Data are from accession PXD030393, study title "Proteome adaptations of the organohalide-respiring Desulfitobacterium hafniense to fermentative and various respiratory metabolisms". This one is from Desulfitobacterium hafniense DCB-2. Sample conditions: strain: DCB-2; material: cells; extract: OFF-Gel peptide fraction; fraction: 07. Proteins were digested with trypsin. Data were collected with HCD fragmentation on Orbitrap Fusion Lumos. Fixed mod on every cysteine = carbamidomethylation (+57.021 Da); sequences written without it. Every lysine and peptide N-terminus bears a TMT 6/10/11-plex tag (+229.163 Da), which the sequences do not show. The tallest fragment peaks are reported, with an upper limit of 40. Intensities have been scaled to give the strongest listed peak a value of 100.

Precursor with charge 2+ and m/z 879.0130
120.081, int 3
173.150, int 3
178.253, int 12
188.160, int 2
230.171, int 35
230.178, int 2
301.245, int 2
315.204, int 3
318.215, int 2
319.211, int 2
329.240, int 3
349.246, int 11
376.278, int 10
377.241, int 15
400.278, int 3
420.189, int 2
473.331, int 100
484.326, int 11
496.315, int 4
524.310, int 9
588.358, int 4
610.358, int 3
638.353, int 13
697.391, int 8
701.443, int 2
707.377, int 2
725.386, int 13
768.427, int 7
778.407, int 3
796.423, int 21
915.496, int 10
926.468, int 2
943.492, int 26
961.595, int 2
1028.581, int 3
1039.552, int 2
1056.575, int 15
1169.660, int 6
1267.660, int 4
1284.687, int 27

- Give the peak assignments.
  473.331	y(2)
230.171	intact tag
1284.687	b(9)
943.492	b(6)
796.423	b(5)
377.241	b(1)
1056.575	b(7)
638.353	b(3)
725.386	b(4)
349.246	a(1)
915.496	a(6)
376.278	y(1)
524.310	b(2)
697.391	a(4)
768.427	a(5)
1169.660	b(8)
1267.660	b(9)-NH3
588.358	y(3)
496.315	a(2)
1028.581	a(7)
120.081	imm F
610.358	a(3)
778.407	b(5)-H2O
701.443	y(4)
926.468	b(6)-NH3
707.377	b(4)-H2O
961.595	y(6)
1039.552	b(7)-NH3
420.189	internal FNSA

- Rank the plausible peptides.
  FFNSAFLIDPK
How sure: confident
Not ruled out: none close

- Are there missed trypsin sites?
  The peptide contains none.

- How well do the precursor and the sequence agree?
  Error in ppm: +8.5 (calculated m/z 879.0055).